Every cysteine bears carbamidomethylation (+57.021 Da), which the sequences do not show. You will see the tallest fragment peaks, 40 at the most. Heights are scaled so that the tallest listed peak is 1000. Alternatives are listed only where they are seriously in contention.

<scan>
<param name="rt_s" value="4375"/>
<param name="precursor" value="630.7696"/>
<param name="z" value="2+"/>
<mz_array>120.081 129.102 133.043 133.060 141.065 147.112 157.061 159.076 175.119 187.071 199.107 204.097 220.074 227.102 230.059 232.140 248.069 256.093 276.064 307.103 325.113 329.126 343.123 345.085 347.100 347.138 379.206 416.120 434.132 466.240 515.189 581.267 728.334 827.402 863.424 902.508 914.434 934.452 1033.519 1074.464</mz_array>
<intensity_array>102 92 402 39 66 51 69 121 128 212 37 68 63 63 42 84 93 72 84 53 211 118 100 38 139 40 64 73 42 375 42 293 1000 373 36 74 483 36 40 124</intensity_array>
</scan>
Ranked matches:
1) ADCSVFDSFGR | 0.99
Formula: C53H77N15O19S
Cleavages seen: 9 of 10
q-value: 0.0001
Protein: SNU114 homolog (MARPO_0008s0107, A0A2R6XMT2)
Organism: Marchantia polymorpha
Neutral mass: 1259.525 Da
Peaks accounted for: y6 = 728.334 | y8 = 914.434 | immonium C(cam) = 133.043 | y4 = 466.240 | y7 = 827.402 | y5 = 581.267 | b2 = 187.071 | b3 = 347.100 | y1 = 175.119 | y9 = 1074.464 | a2 = 159.076 | internal CSV-18 = 329.126 | immonium F = 120.081 | internal CS = 248.069 | y2 = 232.140 | internal DC = 276.064 | b4-18 = 416.120 | y3 = 379.206 | internal CS-28 = 220.074 | b4 = 434.132 | b5-18 = 515.189 | internal CS-18 = 230.059 | internal CSV = 347.138

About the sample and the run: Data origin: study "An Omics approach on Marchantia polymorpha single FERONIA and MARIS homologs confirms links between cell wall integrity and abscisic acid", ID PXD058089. Sample from Marchantia polymorpha. Experimental condition: run type: fraction series; material: thallus with rhizoids; pooled conditions: Tak-1, Tak-2, Mpfer-1, Mpmri-1; extract: strong cation exchange fractionation; fraction: SCX fraction 6. Proteins were digested with trypsin. For these measurements the instrument was Q Exactive Plus and fragmentation was done by HCD.